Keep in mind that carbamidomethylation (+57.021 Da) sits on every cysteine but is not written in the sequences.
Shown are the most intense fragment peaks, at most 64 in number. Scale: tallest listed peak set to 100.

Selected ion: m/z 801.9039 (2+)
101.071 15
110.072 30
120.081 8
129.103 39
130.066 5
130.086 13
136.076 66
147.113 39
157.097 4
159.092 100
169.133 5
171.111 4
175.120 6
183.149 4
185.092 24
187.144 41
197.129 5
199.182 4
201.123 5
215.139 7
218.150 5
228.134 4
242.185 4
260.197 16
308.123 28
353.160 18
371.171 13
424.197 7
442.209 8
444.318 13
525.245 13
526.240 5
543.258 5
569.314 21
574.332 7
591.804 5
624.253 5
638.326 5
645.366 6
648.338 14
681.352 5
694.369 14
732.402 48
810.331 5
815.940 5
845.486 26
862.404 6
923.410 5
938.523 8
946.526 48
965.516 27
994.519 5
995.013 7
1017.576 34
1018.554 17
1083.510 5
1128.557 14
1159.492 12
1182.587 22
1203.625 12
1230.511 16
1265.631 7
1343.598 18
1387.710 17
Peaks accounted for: 147.113 is y1; 260.197 is y2; 444.318 is y4; 938.523 is y8; 1182.587 is y10; 591.804 is y10(2+); 648.338 is y11(2+); 308.123 is b3; 1159.492 is b10; 1230.511 is b11; 1343.598 is b12; 129.103 is y1-H2O; 130.086 is y1-NH3; 242.185 is y2-H2O; 110.072 is immonium H; 136.076 is immonium Y
Potential peptides: {"SGYIDEHELDALLK": "very high, 99%"}
Formula: C71H111N17O25
Monoisotopic mass: 1601.7937 Da
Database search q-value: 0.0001
Protein: Calretinin (CALB2, P22676)
Precursor neutral mass: 1601.793 Da
Residues the ladder does not order: S1-Y3, D5-E6, H7-D10

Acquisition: Material from Homo sapiens was analysed. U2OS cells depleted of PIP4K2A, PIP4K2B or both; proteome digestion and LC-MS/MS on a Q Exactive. The proteins had been digested by trypsin. Analysis was carried out on Q Exactive.